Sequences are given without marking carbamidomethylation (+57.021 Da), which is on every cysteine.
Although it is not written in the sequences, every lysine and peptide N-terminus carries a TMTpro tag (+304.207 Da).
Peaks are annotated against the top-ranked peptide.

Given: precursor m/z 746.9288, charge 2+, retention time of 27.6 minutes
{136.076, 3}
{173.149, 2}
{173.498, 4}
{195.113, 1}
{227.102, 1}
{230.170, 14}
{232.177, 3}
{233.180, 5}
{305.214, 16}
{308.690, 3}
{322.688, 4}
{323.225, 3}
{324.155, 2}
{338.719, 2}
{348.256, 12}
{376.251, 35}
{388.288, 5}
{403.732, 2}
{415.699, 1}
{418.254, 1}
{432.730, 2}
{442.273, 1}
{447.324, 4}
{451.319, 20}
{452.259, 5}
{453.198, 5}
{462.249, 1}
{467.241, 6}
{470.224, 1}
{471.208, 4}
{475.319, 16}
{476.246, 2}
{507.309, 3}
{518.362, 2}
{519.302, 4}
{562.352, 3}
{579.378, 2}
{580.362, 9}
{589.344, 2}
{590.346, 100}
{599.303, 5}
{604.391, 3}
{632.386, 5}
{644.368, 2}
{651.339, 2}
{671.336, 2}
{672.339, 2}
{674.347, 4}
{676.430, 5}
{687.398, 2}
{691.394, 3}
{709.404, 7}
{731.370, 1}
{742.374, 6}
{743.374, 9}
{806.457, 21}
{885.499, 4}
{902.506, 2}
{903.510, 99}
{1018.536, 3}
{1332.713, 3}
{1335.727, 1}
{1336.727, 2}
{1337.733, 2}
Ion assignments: 195.113 -> int PP | 227.102 -> int PE | 305.214 -> tag ion | 324.155 -> int PPE | 348.256 -> a1 | 376.251 -> b1 | 403.732 -> y4++ | 447.324 -> a2 | 451.319 -> y1 | 452.259 -> y5++ | 453.198 -> int PPEE | 475.319 -> b2 | 562.352 -> a3 | 580.362 -> y2 | 590.346 -> b3 | 687.398 -> b4 | 691.394 -> y3-H2O | 709.404 -> y3 | 806.457 -> y4 | 885.499 -> y5-H2O | 903.510 -> y5 | 1018.536 -> y6
Match: AVDPPEEK [confident, 99%]
Calculated monoisotopic mass: 1491.8430 Da
Precursor error: +0.0 ppm
Matched intensity: 73%
Cleavages seen: 7 of 7
Protein: Ankyrin 3 (Ank3, A0ABK0M8U1)
Organism: Rattus norvegicus
Order not fixed by the main ion series: none

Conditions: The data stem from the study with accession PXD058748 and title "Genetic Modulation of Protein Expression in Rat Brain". Source species: Rattus norvegicus. Conditions of this sample: material: whole brain. Proteins were subjected to digestion with trypsin. Precursors were fragmented using HCD; instrument: Orbitrap Fusion.